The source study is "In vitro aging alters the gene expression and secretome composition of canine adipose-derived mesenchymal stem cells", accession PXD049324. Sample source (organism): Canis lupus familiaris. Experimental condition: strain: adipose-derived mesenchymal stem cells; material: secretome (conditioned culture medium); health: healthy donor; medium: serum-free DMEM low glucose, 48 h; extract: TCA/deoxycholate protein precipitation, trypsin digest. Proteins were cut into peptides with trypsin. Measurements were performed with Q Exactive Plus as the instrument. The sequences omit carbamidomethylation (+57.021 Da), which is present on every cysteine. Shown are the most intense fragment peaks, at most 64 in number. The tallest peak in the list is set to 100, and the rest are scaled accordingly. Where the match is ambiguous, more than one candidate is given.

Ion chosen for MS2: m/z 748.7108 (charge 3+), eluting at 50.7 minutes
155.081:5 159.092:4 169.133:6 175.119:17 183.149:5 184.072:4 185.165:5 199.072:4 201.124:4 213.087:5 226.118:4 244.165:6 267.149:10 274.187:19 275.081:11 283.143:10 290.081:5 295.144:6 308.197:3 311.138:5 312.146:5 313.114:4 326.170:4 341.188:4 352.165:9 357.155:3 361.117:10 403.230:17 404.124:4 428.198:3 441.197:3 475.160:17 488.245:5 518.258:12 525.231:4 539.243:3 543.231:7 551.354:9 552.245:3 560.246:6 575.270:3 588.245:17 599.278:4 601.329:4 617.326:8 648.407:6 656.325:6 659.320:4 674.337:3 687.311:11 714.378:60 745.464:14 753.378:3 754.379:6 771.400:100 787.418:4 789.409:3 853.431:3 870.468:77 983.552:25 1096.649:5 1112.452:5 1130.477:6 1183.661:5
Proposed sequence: GGCEAIVDTGTSLIVGPVDEVR
Assignment confidence: 0.99
Chemical formula: C94H158N26O35S; Calculated mass: 2243.1104 Da; Precursor mass error: +0.1 ppm; Cleavages seen: 15 of 21; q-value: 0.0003; Precursor neutral mass: 2243.111 Da; Order not fixed by the main ion series: G1-C3, D8-T11, S12-L13
Labelled peaks:
GP internal: 155.081
y1: 175.119
SL internal: 201.124
y2: 274.187
b3: 275.081
CE internal: 290.081
CEA internal: 361.117
y3: 403.230
b4: 404.124
PVDE internal: 441.197
b5: 475.160
y4: 518.258
a6: 560.246
b6: 588.245
y5: 617.326
a7: 659.320
b7: 687.311
y6: 714.378
y7-17: 754.379
y7: 771.400
y8: 870.468
y9: 983.552
b12-18: 1130.477
y11: 1183.661